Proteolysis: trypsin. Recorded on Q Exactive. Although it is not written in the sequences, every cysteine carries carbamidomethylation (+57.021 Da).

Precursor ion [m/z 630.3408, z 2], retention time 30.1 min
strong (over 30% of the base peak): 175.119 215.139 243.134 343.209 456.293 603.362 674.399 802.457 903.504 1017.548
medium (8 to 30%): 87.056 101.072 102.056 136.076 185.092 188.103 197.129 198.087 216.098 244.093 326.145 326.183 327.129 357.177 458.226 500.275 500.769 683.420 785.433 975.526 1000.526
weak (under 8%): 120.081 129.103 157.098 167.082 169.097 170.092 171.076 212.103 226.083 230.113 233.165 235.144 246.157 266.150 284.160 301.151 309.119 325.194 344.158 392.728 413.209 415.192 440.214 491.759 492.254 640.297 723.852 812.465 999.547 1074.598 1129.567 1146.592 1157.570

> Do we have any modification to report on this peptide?
Modifications to report: none.

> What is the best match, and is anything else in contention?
{"LENTQAFLPAR": 0.99}

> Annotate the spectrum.
mz,ion
175.12,y1
246.16,y2
343.21,y3
456.29,y4
603.36,y5
674.40,y6
802.46,y7
903.50,y8
1017.55,y9
1146.59,y10
243.13,b2
357.18,b3
458.23,b4
326.18,y3-NH3
785.43,y7-NH3
1000.53,y9-NH3
500.28,y9-H2O 2+
500.77,y9-NH3 2+
1129.57,y10-NH3
440.21,b4-H2O
640.30,b6-NH3
215.14,a2
169.10,PA internal
188.10,NT-CO internal
198.09,NT-H2O internal
212.10,TQ-H2O internal
216.10,NT internal
226.08,EN-H2O internal
230.11,TQ internal
244.09,EN internal
301.15,TQA internal
326.15,NTQ-H2O internal
344.16,NTQ internal
415.19,NTQA internal
87.06,Imm-N
101.07,Imm-Q
102.06,Imm-E
120.08,Imm-F

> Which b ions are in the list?
b2, b3 and b4.

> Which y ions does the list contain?
y1, y2, y3, y4, y5, y6, y7, y8, y9 and y10.

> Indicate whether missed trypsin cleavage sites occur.
None were missed.

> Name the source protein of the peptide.
Arginine N-succinyltransferase (MXAN_6454, Q1CYE6), residues 312 to 322.